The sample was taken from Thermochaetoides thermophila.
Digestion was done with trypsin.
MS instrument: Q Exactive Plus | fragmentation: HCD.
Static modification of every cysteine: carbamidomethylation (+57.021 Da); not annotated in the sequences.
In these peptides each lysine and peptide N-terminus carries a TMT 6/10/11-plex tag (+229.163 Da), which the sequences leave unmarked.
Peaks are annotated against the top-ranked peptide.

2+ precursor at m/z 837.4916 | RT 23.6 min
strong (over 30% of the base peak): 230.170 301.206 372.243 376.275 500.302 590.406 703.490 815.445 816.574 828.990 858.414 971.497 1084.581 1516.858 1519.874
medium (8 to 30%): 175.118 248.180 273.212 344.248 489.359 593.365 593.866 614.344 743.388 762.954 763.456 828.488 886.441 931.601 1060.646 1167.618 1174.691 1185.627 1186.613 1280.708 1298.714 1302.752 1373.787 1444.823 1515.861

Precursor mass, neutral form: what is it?
1672.969 Da, found by subtracting 1.00728 from the m/z and multiplying the difference by 2.

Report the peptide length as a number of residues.
Peptide length = 11 residues.

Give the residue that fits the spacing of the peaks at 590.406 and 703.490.
Measured gap 113.084 versus residue mass 113.084: a match to leucine or isoleucine (L/I).

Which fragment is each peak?
  230.17 tag ion
  273.21 a1
  301.21 b1
  344.25 a2
  372.24 b2
  376.28 y1
  489.36 y2
  500.30 b3
  590.41 y3
  614.34 b4
  703.49 y4
  743.39 b5
  816.57 y5
  828.49 precursor-H2O++
  858.41 b6
  931.60 y6
  971.50 b7
  1060.65 y7
  1084.58 b8
  1167.62 b9-H2O
  1174.69 y8
  1185.63 b9
  1280.71 b10-H2O
  1298.71 b10
  1302.75 y9
  1373.79 y10

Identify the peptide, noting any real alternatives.
AAQNEDILTLK
Match confidence: 99%
Could also be: none

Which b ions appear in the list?
b1, b2, b3, b4, b5, b6, b7, b8, b9 and b10.

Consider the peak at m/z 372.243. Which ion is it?
That peak, m/z 372.243, is b2: the first 2 residues (AA), charge 1+.

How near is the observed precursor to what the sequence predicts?
Since the calculated m/z is 837.4955, the error works out to -4.7 ppm.

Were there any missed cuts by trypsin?
Zero missed sites.